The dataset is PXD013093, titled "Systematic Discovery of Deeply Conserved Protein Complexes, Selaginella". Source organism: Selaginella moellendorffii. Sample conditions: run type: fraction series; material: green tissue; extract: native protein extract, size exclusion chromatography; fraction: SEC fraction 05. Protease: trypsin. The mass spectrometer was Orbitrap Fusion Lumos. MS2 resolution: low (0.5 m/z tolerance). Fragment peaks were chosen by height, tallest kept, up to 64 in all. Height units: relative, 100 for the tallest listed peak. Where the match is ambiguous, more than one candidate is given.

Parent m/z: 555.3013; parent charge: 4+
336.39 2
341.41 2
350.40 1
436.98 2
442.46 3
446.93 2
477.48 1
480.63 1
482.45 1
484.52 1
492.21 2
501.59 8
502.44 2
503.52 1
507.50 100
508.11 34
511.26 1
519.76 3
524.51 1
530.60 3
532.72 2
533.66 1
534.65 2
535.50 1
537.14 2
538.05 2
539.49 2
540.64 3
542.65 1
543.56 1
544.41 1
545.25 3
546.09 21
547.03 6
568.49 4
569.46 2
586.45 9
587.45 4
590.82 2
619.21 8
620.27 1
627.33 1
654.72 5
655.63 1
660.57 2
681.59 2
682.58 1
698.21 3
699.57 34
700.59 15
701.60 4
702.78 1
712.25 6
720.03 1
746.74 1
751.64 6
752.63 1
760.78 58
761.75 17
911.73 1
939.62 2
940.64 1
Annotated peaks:
- 654.72: y13^2
- 712.25: y14^2 +D
- 760.78: y15^2 +P
- 507.50: y15^3
- 939.62: y19^2
- 341.41: b3 +KLV
- 586.45: b6 +SGT
- 699.57: b7 +I
- 501.59: y15-H2O^3
- 568.49: b6-H2O
- 681.59: b7-H2O
- 569.46: b6-H2O M+1
- 587.45: b6 M+1
- 682.58: b7-H2O M+1
- 700.59: b7 M+1
Call: KLVSGTIPDAGTIHAHGSETVK, 90%
Modifications: none | Monoisotopic mass: 2217.1753 Da | Error: +0.3 ppm | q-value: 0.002 | Precursor neutral mass: 2217.176 Da | Residues whose order the peaks leave open: K1-V3, S4-T6, A10-K22